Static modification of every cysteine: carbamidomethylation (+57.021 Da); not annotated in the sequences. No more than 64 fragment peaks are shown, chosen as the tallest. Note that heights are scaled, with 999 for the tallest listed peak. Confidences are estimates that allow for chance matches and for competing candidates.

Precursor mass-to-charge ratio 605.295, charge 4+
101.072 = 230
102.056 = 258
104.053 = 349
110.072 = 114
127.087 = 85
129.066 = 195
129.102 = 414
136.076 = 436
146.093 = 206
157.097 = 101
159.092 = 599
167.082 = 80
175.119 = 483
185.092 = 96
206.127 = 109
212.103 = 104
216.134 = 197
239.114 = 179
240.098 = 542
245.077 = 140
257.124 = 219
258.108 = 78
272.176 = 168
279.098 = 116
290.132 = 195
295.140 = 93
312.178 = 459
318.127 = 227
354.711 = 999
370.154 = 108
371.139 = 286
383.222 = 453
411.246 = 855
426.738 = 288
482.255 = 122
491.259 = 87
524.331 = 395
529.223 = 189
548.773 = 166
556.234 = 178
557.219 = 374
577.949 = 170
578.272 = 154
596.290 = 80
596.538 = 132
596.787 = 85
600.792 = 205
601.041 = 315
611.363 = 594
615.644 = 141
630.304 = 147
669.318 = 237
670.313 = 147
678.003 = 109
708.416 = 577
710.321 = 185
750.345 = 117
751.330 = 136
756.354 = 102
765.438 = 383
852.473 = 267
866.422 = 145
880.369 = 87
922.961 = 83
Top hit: QQMWISKQEYDESGPSIVHR (prob. 99%)
Modifications: none
Formula: C105H160N30O34S
Monoisotopic mass: 2417.1434 Da
Matched intensity: 85%
Neutral mass: 2417.151 Da
Fragment ions:
101.072 = 230 <a1>
102.056 = 258 <immonium E>
104.053 = 349 <immonium M>
110.072 = 114 <immonium H>
127.087 = 85 <unknown>
129.066 = 195 <unknown>
129.102 = 414 <unknown>
136.076 = 436 <immonium Y>
146.093 = 206 <unknown>
157.097 = 101 <internal PS-CO>
159.092 = 599 <immonium W>
167.082 = 80 <internal PS-H2O>
175.119 = 483 <y1>
185.092 = 96 <internal PS>
206.127 = 109 <y3++>
212.103 = 104 <unknown>
216.134 = 197 <internal SK>
239.114 = 179 <b2-H2O>
240.098 = 542 <b2-NH3>
245.077 = 140 <internal DE>
257.124 = 219 <b2>
258.108 = 78 <internal QE>
272.176 = 168 <unknown>
279.098 = 116 <internal YD>
290.132 = 195 <internal MW-CO>
295.140 = 93 <unknown>
312.178 = 459 <y2>
318.127 = 227 <internal MW>
354.711 = 999 <y6++>
370.154 = 108 <b3-H2O>
371.139 = 286 <b3-NH3>
383.222 = 453 <y7++>
411.246 = 855 <y3>
426.738 = 288 <y8++>
482.255 = 122 <y9-H2O++>
491.259 = 87 <y9++>
524.331 = 395 <y4>
529.223 = 189 <unknown>
548.773 = 166 <y10++>
556.234 = 178 <b4-H2O>
557.219 = 374 <b4-NH3>
577.949 = 170 <y15+++>
578.272 = 154 <unknown>
596.290 = 80 <unknown>
596.538 = 132 <unknown>
596.787 = 85 <unknown>
600.792 = 205 <precursor-H2O++++>
601.041 = 315 <precursor-NH3++++>
611.363 = 594 <y5>
615.644 = 141 <y16+++>
630.304 = 147 <y11++>
669.318 = 237 <b5-H2O>
670.313 = 147 <unknown>
678.003 = 109 <unknown>
708.416 = 577 <y6>
710.321 = 185 <b11-H2O++>
750.345 = 117 <y13-NH3++>
751.330 = 136 <unknown>
756.354 = 102 <b6-H2O>
765.438 = 383 <y7>
852.473 = 267 <y8>
866.422 = 145 <y15++>
880.369 = 87 <unknown>
922.961 = 83 <y16++>

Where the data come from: The sample originates from Homo sapiens. Sample details: strain: HUVEC; material: endothelial cell lysate immunoprecipitate; treatment: untreated; time: 0 min; method: nanoLC-MS/MS Q Exactive, label-free DDA. MS/MS fragmentation: HCD.